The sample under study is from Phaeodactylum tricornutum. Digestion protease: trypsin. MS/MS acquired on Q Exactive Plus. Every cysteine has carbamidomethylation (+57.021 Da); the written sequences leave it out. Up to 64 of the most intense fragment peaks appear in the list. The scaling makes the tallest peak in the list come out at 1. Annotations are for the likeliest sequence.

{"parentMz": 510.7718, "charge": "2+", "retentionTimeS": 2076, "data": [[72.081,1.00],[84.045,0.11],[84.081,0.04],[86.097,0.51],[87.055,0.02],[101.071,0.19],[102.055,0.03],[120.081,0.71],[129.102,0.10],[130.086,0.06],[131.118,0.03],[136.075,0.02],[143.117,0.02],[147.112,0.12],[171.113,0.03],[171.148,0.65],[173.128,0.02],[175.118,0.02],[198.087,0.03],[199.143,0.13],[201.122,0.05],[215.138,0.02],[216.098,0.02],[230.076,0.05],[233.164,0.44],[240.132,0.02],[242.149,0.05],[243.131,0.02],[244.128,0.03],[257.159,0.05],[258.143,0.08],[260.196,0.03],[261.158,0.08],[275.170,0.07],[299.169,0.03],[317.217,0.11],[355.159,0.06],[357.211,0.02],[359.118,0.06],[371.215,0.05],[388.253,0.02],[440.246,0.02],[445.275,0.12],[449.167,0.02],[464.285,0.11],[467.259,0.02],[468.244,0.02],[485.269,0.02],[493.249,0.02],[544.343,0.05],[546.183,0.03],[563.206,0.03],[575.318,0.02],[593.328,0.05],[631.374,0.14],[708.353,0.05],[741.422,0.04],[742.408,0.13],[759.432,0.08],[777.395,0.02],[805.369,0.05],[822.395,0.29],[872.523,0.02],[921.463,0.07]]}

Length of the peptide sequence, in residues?
9 residues.

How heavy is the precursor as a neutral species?
Mass (neutral) 1019.529 Da, computed as (m/z − 1.00728) × 2.

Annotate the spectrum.
y1 +K = 147.112; y2 +L = 260.196; y3 +G = 317.217; y4 +F = 464.285; y5 +E = 593.328; y6 +D = 708.353; y7 +N = 822.395; y8 +V = 921.463; b2 +VV = 199.143; y1-H2O = 129.102; y1-NH3 = 130.086; y5-H2O = 575.318; y7-NH3 = 805.369; a2 = 171.148; int(GL-CO) = 143.117; int(GL) = 171.113; int(ND) = 230.076; int(NDE) = 359.118; int(DEFG) = 449.167; imm V = 72.081; imm E-H2O = 84.045; imm K-NH3 = 84.081; imm L/I = 86.097; imm N = 87.055; imm E = 102.055; imm F = 120.081

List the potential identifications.
VVNDEFGLK 99%

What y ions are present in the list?
y1, y2, y3, y4, y5, y6, y7 and y8.